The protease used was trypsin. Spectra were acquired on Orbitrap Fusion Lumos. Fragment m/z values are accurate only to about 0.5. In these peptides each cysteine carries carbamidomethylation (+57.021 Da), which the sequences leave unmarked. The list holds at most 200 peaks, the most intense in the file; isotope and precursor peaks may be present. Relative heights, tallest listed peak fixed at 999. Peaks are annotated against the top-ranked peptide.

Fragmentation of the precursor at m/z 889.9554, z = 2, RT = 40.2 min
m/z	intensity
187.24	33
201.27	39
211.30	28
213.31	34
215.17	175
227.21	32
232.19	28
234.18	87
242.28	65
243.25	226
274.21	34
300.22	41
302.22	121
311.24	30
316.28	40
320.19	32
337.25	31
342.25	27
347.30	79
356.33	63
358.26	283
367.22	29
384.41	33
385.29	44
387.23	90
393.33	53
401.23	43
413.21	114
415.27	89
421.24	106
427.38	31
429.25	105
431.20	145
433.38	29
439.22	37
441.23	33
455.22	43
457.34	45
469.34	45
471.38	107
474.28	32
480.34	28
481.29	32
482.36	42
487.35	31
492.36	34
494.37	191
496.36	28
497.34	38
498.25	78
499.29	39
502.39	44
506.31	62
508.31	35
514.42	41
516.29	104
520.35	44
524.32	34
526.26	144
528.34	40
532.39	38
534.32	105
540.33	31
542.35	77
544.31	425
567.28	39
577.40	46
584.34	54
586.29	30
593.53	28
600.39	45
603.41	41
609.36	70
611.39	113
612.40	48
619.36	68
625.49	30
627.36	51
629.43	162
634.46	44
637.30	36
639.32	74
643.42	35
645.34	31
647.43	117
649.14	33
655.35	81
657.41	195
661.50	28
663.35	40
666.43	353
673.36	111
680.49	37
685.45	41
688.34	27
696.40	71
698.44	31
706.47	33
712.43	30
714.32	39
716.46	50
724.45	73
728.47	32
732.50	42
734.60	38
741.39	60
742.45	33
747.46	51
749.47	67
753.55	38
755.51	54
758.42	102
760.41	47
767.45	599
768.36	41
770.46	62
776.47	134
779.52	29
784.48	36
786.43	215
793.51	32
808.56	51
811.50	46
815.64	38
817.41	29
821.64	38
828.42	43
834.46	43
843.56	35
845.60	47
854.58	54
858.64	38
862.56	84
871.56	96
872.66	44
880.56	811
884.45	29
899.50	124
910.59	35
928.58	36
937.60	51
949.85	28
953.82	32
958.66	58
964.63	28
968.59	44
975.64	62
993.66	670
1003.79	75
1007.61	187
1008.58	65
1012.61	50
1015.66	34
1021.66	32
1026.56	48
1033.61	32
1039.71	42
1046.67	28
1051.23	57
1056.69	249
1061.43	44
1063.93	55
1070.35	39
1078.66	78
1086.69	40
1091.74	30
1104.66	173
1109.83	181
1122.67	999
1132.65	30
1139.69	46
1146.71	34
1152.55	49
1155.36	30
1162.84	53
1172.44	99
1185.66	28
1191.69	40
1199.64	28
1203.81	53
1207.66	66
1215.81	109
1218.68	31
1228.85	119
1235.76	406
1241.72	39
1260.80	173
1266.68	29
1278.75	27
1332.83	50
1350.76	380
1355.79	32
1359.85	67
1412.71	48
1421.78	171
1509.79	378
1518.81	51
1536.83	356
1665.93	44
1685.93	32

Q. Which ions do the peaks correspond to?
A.
234.18	y2 +SK
347.30	y3 +I
494.37	y4 +F
609.36	y5 +D
666.43	y6 +G
767.45	y7 +T
880.56	y8 +L
993.66	y9 +I
1122.67	y10 +E
1235.76	y11 +I
1350.76	y12 +D
1421.78	y13 +A
1536.83	y14 +D
1665.93	y15 +E
243.25	b2 +LE
358.26	b3 +D
429.25	b4 +A
544.31	b5 +D
657.41	b6 +I
786.43	b7 +E
899.50	b8 +I
1012.61	b9 +L
749.47	y7-H2O
862.56	y8-H2O
975.64	y9-H2O
1104.66	y10-H2O
1332.83	y12-H2O
1518.81	y14-H2O
526.26	b5-H2O
639.32	b6-H2O
215.17	a2
401.23	a4
516.29	a5
629.43	a6
758.42	a7
871.56	a8

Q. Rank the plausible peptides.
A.
1. LEDADIEILTGDFISK [0.99]

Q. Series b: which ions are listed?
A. b2, b3, b4, b5, b6, b7, b8 and b9.